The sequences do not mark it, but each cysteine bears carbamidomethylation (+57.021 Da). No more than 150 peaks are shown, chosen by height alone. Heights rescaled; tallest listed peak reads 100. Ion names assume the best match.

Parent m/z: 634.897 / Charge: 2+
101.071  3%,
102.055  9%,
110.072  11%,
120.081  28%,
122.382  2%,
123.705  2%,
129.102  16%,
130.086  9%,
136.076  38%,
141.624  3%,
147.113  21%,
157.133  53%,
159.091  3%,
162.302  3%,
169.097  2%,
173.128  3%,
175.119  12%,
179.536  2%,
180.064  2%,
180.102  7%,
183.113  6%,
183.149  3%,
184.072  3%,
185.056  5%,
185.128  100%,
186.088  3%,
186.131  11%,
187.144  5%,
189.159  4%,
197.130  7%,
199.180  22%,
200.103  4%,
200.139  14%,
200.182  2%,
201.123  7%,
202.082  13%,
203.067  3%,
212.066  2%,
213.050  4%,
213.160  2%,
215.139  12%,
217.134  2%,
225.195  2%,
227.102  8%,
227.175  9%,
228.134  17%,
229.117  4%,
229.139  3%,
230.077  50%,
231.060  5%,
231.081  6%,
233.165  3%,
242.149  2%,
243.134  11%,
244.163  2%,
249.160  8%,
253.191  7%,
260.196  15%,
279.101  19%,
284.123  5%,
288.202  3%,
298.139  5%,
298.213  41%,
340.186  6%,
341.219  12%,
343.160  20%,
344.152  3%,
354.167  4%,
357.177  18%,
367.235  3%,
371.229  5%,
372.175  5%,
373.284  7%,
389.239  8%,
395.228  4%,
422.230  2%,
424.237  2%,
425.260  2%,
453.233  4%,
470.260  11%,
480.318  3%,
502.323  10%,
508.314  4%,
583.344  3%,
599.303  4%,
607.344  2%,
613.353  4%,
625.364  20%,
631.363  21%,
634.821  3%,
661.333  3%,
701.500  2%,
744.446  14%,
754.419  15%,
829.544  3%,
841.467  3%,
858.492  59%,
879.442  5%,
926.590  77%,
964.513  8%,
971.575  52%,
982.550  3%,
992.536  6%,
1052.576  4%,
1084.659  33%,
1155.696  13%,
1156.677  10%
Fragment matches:
147.113,y1 +K
260.196,y2 +L
389.239,y3 +E
502.323,y4 +L
631.363,y5 +E
744.446,y6 +I
858.492,y7 +N
971.575,y8 +L
1084.659,y9 +L
1155.696,y10 +A
185.128,b2 +IA
298.213,b3 +L
129.102,y1-H2O
130.086,y1-NH3
371.229,y3-H2O
613.353,y5-H2O
841.467,y7-NH3
508.314,b5-NH3
157.133,a2
199.180,LL-CO internal
200.139,LN-CO internal
215.139,IE-CO internal
227.175,LL internal
228.134,LN internal
243.134,IE internal
341.219,LLN internal
354.167,ELE-H2O internal
357.177,NIE internal
372.175,ELE internal
470.260,LNIE internal
102.055,imm(E)
186.131,b2 13C
200.182,LL-CO internal 13C
229.139,LN internal 13C
Proposed peptides: {"IALLNIELELK": 0.99}
Chemical formula: C59H105N13O17
Calculated mass: 1267.7751 Da
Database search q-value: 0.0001
Source protein: T-complex protein 1 subunit eta (cct7, Q8JHG7)
Taxon: Danio rerio
Observed mass: 1267.779 Da

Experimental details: The sample was sourced from Danio rerio. Sample conditions: material: larval heads. Protein digestion was performed with trypsin. Measurements were performed with Q Exactive as the instrument. Processing: isotope clusters collapsed and converted to charge 1; other peaks left as measured.